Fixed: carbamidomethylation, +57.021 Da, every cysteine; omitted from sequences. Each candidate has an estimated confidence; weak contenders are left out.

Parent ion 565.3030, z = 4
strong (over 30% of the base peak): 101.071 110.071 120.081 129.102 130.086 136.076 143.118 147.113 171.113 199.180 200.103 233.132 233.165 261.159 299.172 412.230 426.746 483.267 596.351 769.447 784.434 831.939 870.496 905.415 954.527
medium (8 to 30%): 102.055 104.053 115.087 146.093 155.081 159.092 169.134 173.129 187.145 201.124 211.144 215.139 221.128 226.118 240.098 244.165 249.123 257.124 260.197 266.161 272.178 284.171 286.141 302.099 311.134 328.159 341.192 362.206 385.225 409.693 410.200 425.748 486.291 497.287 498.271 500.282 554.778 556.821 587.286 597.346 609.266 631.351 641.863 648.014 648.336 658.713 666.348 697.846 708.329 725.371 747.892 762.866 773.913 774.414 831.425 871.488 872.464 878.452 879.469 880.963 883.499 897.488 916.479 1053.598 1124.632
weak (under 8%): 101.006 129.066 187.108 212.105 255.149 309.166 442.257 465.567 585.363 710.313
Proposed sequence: VAQQAVDADVHAVGISTLAAGHK (0.99)
Mods: none
Formula: C97H160N30O32
Monoisotopic mass: 2257.1815 Da
Precursor mass error: +0.6 ppm
Protein match: Methylmalonyl-CoA mutase, mitochondrial (MMUT, P22033)
Taxon: Homo sapiens
Observed mass: 2257.183 Da
Fragment annotation: immonium H (110.071) | a2 (143.118) | y5 (483.267) | y1-H2O (129.102) | immonium Q (101.071) | b2 (171.113) | y1 (147.113) | b17++ (831.939) | y1-NH3 (130.086) | y4 (412.230) | y8 (784.434) | internal AAG (200.103) | y6 (596.351) | b3 (299.172) | y10 (954.527) | y17++ (831.425) | y18-NH3++ (872.464) | y12 (1124.632) | y13++ (631.351) | y3 (341.192) | b5 (498.271) | y11 (1053.598) | b4-NH3 (410.200) | y2 (284.171) | b18-H2O++ (879.469) | b6 (597.346) | internal AQQ (328.159) | y18++ (880.963) | y19++ (916.479) | internal DAD (302.099) | y16++ isotope (774.414) | y2-H2O (266.161) | internal AVD (286.141) | y16++ (773.913)

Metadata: Sampled organism(s): Homo sapiens. Fragmentation mode: HCD.